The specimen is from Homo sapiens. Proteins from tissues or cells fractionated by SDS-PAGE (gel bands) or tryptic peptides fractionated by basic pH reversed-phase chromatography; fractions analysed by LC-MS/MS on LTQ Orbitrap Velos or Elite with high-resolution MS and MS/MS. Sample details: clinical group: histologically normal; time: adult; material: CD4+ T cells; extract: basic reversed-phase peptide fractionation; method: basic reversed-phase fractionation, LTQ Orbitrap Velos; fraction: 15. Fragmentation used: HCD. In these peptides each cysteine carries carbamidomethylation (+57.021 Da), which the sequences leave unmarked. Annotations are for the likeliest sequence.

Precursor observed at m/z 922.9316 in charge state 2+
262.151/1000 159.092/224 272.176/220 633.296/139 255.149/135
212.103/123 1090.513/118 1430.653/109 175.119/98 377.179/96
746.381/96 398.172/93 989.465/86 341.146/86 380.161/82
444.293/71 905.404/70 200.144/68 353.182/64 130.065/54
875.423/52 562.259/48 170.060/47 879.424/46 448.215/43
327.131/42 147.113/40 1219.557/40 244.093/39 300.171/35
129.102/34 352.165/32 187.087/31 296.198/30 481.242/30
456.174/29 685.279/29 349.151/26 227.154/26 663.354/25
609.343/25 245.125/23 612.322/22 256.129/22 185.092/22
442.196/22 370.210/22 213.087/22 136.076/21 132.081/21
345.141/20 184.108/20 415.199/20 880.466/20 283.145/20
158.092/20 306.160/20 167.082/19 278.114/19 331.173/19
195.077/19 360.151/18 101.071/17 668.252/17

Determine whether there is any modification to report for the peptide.
Yes. The peptide carries the following: deamidation on N14.

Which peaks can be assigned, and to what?
  158.092 y1-NH3+
  159.092 imm W
  175.119 y1+
  184.108 int. PN-CO
  185.092 int. DP-CO
  212.103 int. PN
  213.087 int. DP
  244.093 int. NE
  245.125 y2-NH3+
  262.151 y2+
  272.176 a2+
  300.171 b2+
  327.131 int. DPN
  341.146 int. PNE
  345.141 int. NET
  360.151 y3-NH3+
  370.210 int. IANA
  377.179 y3+
  415.199 b3+
  442.196 int. PNET
  448.215 y4+
  456.174 int. DPNE
  562.259 y5+
  633.296 y6+
  685.279 int. PNETNE
  746.381 y7+
  875.423 y8+
  989.465 y9+
  1090.513 y10+
  1219.557 y11+
  1430.653 y13+

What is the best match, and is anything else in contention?
1. WLDPNETNEIANAN(+0.98)SR, probability 0.99

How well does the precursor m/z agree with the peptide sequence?
Theoretical m/z 922.9241; mass error +8.1 ppm.

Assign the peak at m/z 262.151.
That peak, m/z 262.151, is y2+: the last 2 residues (SR), charge 1+.